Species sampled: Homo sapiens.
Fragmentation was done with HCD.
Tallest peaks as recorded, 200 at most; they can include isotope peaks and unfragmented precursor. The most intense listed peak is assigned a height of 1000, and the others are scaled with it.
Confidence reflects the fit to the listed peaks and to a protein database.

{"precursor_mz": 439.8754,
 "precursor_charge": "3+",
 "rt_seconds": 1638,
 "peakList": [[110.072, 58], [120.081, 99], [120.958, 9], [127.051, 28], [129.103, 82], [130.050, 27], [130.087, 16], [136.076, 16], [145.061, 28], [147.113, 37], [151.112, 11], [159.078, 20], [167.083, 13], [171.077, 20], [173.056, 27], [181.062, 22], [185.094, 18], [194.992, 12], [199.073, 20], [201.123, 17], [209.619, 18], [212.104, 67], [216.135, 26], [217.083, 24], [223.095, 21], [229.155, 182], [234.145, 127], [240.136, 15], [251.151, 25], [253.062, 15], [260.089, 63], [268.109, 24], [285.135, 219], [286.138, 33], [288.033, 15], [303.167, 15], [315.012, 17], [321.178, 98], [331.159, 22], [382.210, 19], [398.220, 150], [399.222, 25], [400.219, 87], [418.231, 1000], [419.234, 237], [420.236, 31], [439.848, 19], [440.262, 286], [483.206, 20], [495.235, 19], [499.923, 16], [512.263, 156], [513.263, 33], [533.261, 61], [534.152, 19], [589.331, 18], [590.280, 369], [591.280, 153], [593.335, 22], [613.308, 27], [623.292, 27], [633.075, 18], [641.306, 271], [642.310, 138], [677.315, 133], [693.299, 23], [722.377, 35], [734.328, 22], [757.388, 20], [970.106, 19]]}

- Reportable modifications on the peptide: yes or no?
  The answer is no.

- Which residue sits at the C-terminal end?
  K, that is, lysine.

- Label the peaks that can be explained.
  y(4)+ 418.231, y(6)+ 590.280, b(5)+ 641.306, y(4)+ iso1 419.234, b(2)+ 285.135, b(4)+ 512.263, y(6)+ iso1 591.280, b(3)+ 398.220, b(5)+ iso1 642.310, y(7)+ 677.315, y(2)+ 234.145, imm. F 120.081, y(3)+ 321.178, y(4)-H2O+ 400.219, y(1)-H2O+ 129.103, internal-SGD 260.089, y(5)+ 533.261, imm. H 110.072, y(1)+ 147.113, b(2)+ iso1 286.138, b(4)+ iso1 513.263, y(4)+ iso2 420.236, internal-SG-H2O 127.051, internal-SG 145.061, b(5)-H2O+ 623.292, internal-GD 173.056, a(5)+ 613.308, y(2)-H2O+ 216.135, b(3)+ iso1 399.222, internal-HL 251.151, internal-ES 217.083, internal-ES-H2O 199.073, b(4)-NH3+ 495.235, y(4)++ 209.619, internal-PS 185.094, y(1)-NH3+ 130.087, y(3)-H2O+ 303.167, internal-PS-H2O 167.083

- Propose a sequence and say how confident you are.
  - FHLNESGDPSSK - 99%

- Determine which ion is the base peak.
  For m/z 418.231, the assignment is y(4)+: the last 4 residues (PSSK), charge 1+.

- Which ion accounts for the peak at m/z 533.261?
  m/z 533.261: y(5)+, the last 5 residues (DPSSK), charge 1+.

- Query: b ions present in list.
  b2, b3, b4 and b5.

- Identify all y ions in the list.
  y1, y2, y3, y4, y5, y6 and y7.